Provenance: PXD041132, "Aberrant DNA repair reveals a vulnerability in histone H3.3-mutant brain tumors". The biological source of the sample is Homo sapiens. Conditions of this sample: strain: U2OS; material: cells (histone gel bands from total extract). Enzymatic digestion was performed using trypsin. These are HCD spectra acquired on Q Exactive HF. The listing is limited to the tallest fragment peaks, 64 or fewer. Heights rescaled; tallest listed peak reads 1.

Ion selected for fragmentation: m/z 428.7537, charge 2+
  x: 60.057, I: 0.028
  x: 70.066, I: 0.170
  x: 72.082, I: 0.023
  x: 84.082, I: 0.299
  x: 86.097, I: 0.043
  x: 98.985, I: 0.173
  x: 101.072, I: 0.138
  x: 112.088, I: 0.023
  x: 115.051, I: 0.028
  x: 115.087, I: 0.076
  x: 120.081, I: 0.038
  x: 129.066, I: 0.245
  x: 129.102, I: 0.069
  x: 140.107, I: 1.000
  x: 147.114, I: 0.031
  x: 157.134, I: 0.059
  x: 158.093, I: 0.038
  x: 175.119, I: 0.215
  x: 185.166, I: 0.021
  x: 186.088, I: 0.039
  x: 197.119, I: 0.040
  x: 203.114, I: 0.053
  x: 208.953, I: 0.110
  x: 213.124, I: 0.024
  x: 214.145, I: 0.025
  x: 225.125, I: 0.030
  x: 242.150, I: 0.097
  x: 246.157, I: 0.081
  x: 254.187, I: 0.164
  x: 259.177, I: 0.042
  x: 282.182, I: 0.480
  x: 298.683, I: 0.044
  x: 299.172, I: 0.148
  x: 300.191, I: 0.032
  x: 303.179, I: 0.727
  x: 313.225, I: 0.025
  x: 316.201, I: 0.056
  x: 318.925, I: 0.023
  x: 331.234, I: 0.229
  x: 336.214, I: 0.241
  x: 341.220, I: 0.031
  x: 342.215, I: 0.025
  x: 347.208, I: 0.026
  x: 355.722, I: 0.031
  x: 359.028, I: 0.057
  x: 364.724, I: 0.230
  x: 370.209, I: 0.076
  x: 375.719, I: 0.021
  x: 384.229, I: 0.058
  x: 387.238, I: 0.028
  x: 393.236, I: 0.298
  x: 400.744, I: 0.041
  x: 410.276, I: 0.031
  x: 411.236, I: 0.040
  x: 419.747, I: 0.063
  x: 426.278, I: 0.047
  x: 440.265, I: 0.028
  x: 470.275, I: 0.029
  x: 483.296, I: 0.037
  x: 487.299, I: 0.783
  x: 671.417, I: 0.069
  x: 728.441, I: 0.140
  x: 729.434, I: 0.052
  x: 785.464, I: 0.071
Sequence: AGGK(+56.03)K(+56.03)GAR [good]
Calculated mass: 855.4927 Da | Error: +0.2 ppm | Matched intensity: 50% | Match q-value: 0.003 | Source protein: Core histone macro-H2A.1 (MACROH2A1, O75367) | Stretches of unproven order: none
What each peak is: 175.12 [y1]; 246.16 [y2]; 303.18 [y3]; 487.30 [y4]; 671.42 [y5]; 336.21 [y5++]; 728.44 [y6]; 364.72 [y6++]; 785.46 [y7]; 393.24 [y7++]; 129.07 [b2]; 186.09 [b3]; 370.21 [b4]; 470.28 [y4-NH3]; 101.07 [a2]; 158.09 [a3]; 342.22 [a4]; 419.75 [precursor-H2O++]; 115.05 [internal GG]; 242.15 [internal GK(+56.03)]; 299.17 [internal GGK(+56.03)]; 483.30 [internal GGK(+56.03)K(+56.03)]; 112.09 [immonium R-NH3]